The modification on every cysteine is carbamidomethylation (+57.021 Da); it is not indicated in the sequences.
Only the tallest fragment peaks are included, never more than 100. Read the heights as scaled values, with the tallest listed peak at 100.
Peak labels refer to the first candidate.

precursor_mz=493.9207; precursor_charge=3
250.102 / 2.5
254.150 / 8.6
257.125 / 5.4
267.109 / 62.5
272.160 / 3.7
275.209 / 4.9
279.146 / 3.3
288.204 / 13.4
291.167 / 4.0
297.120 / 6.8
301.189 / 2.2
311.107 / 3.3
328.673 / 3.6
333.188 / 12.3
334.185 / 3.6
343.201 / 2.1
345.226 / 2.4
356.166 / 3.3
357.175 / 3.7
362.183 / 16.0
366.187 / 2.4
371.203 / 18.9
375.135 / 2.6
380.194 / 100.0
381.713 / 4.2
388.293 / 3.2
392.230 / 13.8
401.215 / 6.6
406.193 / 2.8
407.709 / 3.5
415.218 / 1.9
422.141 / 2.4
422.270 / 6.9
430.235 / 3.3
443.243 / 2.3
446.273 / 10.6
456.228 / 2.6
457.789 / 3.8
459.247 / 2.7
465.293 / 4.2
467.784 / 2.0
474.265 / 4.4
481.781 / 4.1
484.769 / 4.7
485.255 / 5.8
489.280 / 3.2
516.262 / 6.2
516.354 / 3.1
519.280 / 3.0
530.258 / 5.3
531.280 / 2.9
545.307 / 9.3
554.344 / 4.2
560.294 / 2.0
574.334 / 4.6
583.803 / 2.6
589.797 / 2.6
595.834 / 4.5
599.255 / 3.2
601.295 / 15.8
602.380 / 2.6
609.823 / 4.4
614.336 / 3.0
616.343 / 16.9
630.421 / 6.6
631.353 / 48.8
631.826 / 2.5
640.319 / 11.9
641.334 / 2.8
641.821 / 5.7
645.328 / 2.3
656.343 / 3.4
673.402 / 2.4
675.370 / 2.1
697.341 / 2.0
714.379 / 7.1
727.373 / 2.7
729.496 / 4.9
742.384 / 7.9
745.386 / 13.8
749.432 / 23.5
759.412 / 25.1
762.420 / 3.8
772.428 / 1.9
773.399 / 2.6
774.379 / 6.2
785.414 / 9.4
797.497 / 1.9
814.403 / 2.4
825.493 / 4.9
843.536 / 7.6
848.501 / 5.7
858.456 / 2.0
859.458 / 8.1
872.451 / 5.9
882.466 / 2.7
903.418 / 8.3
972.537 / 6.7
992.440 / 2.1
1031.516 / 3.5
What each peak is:
y2 +LR 288.20
y4 +AD 474.27
y5 +G 531.28
y6 +N 645.33
y7 +E 774.38
y8 +E 903.42
y9 +K 1031.52
y9++ 516.26
y10++ +F 589.80
y11++ +T 640.32
b10-H2O++ 530.26
Best match: TVTFKEENGADLR
Confidence: 90%
Close rivals: none close
Modified residues: none
Elemental formula: C63H102N18O23
Monoisotopic mass: 1478.7365 Da
Mass error: +2.5 ppm
Explained intensity: 9%
Cleavages seen: 9 of 12
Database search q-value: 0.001
From protein: Lipoprotein (MXAN_0962, Q1DDQ0)
Protein positions: 450-462
Species: Myxococcus xanthus
Observed mass: 1478.740 Da
Order not fixed by the main ion series: T1-V2, A10-D11, L12-R13

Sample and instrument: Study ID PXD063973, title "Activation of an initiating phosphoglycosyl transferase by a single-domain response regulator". organism=Myxococcus xanthus DK 1622. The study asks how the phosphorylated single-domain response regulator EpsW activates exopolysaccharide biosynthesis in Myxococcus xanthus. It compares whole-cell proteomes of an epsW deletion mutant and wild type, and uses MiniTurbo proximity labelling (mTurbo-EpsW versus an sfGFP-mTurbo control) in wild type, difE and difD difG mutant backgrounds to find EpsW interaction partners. Cleaved with trypsin. Instrument: Orbitrap Exploris 480 (fragmentation by HCD).